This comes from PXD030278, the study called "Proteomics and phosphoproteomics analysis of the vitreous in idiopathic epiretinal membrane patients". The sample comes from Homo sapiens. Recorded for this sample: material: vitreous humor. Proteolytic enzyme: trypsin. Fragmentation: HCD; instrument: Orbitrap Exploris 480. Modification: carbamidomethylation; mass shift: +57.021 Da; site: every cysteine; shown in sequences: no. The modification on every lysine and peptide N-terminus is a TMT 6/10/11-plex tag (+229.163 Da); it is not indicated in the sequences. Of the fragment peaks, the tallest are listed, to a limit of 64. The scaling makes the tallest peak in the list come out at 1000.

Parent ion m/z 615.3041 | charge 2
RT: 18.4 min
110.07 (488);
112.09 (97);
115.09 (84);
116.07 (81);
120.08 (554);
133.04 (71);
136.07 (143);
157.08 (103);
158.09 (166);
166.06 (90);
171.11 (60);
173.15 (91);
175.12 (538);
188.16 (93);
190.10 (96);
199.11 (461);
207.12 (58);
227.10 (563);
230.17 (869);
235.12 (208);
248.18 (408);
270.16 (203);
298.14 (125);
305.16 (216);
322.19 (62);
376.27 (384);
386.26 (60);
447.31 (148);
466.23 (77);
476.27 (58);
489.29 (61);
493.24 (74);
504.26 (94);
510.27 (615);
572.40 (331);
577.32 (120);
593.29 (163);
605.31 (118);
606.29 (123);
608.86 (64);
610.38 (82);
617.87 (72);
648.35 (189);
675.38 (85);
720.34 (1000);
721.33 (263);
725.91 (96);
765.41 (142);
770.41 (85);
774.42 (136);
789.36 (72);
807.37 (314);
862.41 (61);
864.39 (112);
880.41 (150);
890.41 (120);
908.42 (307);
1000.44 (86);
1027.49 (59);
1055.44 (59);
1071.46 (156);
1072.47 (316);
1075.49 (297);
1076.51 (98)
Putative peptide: Q[Ammonia-loss]YTDSTFR
Reliability: fair, 75%
Precursor neutral mass: 1228.594 Da
Labelled peaks:
- R-NH3 immonium, 112.09
- F immonium, 120.08
- Y immonium, 136.07
- y1-NH3, 158.09
- y1, 175.12
- whole tag, 230.17
- y2-NH3, 305.16
- y2, 322.19
- a2, 476.27
- y4-NH3, 493.24
- b2, 504.26
- y4, 510.27
- a3, 577.32
- b3, 605.31
- precursor-H2O^2, 606.29
- b4, 720.34
- b5-H2O, 789.36
- b5, 807.37
- b6-H2O, 890.41
- b6, 908.42